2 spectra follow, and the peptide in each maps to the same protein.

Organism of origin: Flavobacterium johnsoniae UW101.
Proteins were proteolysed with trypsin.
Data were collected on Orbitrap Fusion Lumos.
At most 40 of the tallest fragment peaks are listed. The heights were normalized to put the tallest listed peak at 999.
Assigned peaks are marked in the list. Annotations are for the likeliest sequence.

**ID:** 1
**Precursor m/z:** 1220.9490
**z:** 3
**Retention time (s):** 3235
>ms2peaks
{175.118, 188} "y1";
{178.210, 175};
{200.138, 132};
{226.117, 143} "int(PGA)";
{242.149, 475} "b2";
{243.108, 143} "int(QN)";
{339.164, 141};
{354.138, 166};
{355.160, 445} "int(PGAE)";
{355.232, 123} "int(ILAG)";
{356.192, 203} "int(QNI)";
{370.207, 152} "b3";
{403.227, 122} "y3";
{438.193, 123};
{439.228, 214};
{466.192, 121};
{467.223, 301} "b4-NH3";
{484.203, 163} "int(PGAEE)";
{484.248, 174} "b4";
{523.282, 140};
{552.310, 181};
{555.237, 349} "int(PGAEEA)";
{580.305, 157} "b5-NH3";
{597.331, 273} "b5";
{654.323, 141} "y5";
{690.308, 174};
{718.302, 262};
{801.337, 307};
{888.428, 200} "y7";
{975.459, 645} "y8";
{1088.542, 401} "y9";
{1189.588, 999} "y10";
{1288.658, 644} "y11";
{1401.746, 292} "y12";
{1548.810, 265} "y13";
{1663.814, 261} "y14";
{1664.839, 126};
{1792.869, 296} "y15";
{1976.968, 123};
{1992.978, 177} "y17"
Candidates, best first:
  LQQNILAGLPGAEEAYTVEDFLVTLSAYNHIDR 0.99

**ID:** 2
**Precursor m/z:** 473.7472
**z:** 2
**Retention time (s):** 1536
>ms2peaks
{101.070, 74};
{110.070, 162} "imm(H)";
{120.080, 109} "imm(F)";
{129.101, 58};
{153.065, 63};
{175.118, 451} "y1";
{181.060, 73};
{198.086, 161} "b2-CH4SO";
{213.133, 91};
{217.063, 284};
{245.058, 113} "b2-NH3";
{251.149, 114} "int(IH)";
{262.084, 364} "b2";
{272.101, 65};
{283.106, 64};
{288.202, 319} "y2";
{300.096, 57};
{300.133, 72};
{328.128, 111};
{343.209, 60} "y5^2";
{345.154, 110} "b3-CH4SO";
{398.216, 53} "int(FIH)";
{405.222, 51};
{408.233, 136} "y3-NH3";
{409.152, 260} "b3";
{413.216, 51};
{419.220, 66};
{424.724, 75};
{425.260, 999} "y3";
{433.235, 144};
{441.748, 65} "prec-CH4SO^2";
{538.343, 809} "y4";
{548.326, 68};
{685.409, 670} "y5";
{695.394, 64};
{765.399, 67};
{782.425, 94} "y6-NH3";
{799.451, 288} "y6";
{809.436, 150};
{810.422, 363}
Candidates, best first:
  M[Oxidation]NFIHLR 0.99

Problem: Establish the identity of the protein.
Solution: Mannonate dehydratase (uxuA, A5FC71).

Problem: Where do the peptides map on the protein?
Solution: LQQNILAGLPGAEEAYTVEDFLVTLSAYNHIDR (182-214), MNFIHLR (303-309).

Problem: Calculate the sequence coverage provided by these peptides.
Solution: In residues: 40 of 394, or 10%.